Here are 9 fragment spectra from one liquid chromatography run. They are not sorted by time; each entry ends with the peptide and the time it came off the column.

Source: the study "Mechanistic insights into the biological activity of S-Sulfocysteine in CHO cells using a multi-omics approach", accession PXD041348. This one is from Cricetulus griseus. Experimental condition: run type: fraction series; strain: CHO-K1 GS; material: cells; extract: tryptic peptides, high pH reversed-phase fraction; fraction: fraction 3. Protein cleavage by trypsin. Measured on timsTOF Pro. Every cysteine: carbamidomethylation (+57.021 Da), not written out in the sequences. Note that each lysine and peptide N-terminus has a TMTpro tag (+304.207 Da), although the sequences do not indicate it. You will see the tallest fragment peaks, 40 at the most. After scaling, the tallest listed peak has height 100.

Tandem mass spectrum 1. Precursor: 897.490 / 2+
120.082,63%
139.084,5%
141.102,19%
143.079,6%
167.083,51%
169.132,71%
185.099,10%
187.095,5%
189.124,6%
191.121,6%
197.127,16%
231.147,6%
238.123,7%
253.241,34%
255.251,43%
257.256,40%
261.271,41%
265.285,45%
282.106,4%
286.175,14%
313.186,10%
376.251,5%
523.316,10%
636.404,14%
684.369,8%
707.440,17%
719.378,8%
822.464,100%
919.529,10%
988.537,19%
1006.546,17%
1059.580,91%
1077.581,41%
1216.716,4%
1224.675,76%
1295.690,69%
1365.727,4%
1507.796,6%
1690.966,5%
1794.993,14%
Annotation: y(2) = 189.12; y(3) = 286.18; b(1) = 376.25; b(2) = 523.32; b(3) = 636.40; b(4) = 707.44; b(5) = 822.46; b(6) = 919.53; b(7) = 1006.55; b(8) = 1077.58; b(9) = 1224.68; b(10) = 1295.69; b(7)-H2O = 988.54; b(8)-H2O = 1059.58; int(PV-CO) = 169.13; int(PV) = 197.13; Imm-F = 120.08
Shortlist:
#1 AFLADPSAFAAAAPVA: 0.99
Eluted at 161.3 min

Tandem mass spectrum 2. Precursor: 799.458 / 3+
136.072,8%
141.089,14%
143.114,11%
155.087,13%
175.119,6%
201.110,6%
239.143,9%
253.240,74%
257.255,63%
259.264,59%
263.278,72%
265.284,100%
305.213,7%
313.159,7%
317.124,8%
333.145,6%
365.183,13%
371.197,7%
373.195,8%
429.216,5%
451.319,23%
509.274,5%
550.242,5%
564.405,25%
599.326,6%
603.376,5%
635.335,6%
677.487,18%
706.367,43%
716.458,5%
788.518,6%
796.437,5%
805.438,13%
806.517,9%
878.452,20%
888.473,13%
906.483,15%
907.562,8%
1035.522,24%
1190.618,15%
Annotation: y(1) = 451.32; y(2) = 564.41; y(3) = 677.49; y(4) = 806.52; y(5) = 907.56; b(3) = 635.34; b(4) = 706.37; b(5) = 805.44; b(6) = 906.48; b(7) = 1035.52; y(4)-H2O = 788.52; b(6)-H2O = 888.47; intact tag = 305.21
Shortlist:
#1 NSEAVTEILNNTELLK: 0.99
Eluted at 150.2 min

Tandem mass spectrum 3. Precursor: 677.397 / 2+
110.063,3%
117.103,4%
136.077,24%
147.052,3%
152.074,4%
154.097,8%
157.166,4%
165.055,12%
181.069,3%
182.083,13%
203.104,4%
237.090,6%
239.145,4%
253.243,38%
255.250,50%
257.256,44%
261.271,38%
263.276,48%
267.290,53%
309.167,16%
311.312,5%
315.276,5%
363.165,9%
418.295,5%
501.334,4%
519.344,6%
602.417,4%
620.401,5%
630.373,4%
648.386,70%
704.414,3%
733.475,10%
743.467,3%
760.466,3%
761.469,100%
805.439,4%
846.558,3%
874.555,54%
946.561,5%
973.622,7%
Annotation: y(1) = 182.08; b(1) = 418.30; b(2) = 519.34; b(3) = 648.39; b(4) = 761.47; b(5) = 874.56; b(6) = 973.62; y(3)-H2O = 363.17; b(2)-H2O = 501.33; b(3)-H2O = 630.37; a(4) = 733.48; a(5) = 846.56; Imm-Y = 136.08
Shortlist:
#1 LTELLVQAY: 0.99
Eluted at 163.5 min

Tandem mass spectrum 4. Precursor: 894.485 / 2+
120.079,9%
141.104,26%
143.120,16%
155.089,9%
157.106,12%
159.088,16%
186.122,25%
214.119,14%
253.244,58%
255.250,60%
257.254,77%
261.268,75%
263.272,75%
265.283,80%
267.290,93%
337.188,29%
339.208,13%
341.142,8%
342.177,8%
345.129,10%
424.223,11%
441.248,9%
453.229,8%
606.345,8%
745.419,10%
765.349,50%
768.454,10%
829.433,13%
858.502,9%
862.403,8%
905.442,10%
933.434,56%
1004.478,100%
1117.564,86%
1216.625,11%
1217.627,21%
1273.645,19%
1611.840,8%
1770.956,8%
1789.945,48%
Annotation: b(4) = 765.35; b(5) = 862.40; b(6) = 933.43; b(7) = 1004.48; b(8) = 1117.56; b(9) = 1216.63; b(10) = 1273.65; a(6) = 905.44; int(VGG) = 214.12; int(GGIN) = 342.18
Shortlist:
#1 NGECPAALVGGINVL: 0.99
Eluted at 152.5 min

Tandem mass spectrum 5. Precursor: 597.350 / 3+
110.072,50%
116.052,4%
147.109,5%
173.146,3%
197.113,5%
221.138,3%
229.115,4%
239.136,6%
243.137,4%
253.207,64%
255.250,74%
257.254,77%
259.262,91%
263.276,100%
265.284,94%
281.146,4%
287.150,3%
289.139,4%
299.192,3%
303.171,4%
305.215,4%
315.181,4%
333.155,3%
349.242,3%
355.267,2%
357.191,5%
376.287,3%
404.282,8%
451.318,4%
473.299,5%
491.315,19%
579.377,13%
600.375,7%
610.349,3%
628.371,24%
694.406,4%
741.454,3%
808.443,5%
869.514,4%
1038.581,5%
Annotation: y(1) = 451.32; y(3) = 579.38; y(4) = 694.41; y(5) = 808.44; b(1) = 404.28; b(2) = 491.32; b(3) = 628.37; b(4) = 741.45; b(5) = 869.51; b(2)-H2O = 473.30; a(1) = 376.29; a(3) = 600.38; Imm-H = 110.07; intact tag = 305.22
Shortlist:
#1 VSHLQLNN[+0.9840]GAK: 0.99
Eluted at 76.3 min

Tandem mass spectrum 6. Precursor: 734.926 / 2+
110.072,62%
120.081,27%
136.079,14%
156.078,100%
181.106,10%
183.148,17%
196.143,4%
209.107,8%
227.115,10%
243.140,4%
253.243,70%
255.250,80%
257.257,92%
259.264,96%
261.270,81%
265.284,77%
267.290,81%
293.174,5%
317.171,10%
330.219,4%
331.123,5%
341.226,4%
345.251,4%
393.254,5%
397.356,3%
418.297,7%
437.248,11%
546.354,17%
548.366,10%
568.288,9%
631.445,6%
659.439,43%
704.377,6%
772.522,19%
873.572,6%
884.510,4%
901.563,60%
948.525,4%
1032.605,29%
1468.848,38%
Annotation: y(1) = 156.08; y(2) = 227.12; y(4) = 437.25; y(5) = 568.29; b(1) = 418.30; b(2) = 546.35; b(3) = 659.44; b(4) = 772.52; b(5) = 901.56; b(6) = 1032.61; a(3) = 631.45; a(5) = 873.57; precursor = 1468.85; Imm-H = 110.07
Shortlist:
#1 LQILEMPLAH: 0.99
Eluted at 148.1 min

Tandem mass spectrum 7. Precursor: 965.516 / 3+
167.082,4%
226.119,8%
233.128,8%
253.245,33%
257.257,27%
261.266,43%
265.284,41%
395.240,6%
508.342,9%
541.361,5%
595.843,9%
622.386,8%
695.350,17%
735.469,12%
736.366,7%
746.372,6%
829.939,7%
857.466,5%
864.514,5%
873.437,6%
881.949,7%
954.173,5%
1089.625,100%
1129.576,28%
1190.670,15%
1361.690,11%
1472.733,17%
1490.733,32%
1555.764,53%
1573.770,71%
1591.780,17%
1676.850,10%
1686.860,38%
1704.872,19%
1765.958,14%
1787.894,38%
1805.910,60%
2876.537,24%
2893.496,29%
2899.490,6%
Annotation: y(2) = 508.34; y(3) = 622.39; y(4) = 735.47; y(5) = 864.51; y(7) = 1089.63; y(8) = 1190.67; y(8)^2+ = 595.84; y(13) = 1765.96; b(5) = 857.47; b(8) = 1129.58; b(10)^2+ = 695.35; b(11) = 1490.73; b(12) = 1591.78; b(13) = 1704.87; b(14) = 1805.91; b(11)-H2O = 1472.73; b(12)-H2O = 1573.77; b(13)-H2O = 1686.86; b(14)-H2O = 1787.89; int(PQ) = 226.12
Shortlist:
#1 HVNMAGTNPYTTITPQEINGK: 0.99
Eluted at 102.2 min

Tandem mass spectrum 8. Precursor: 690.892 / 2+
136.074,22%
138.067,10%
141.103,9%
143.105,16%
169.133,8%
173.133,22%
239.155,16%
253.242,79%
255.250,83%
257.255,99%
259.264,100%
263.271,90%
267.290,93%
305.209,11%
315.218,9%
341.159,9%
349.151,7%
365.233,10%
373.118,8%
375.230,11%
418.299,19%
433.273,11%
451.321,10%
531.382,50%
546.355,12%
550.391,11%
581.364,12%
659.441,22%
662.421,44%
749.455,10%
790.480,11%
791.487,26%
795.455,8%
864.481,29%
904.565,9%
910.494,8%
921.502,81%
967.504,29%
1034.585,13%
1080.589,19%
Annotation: b(1) = 418.30; b(2) = 531.38; b(3) = 662.42; b(4) = 749.46; b(5) = 864.48; b(6) = 921.50; b(7) = 1034.59
Shortlist:
#1 LLMSDGLNTL: 0.99
Eluted at 155.8 min

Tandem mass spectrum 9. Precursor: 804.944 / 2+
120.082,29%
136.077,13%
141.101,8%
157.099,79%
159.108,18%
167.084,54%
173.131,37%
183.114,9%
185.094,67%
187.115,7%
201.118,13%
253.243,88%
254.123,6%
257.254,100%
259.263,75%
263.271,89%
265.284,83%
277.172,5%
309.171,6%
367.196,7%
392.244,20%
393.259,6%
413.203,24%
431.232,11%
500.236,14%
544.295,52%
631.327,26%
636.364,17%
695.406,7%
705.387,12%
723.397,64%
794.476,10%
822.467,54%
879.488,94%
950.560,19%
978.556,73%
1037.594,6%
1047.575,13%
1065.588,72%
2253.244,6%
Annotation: y(5) = 544.30; y(6) = 631.33; b(1) = 392.24; b(3) = 636.36; b(4) = 723.40; b(5) = 822.47; b(6) = 879.49; b(7) = 978.56; b(8) = 1065.59; b(4)-H2O = 705.39; b(8)-H2O = 1047.58; a(4) = 695.41; a(7) = 950.56; a(8) = 1037.59; int(PSLD) = 413.20; Imm-F = 120.08
Shortlist:
#1 SPFSVGVSPSLDL: 0.99
Eluted at 159.5 min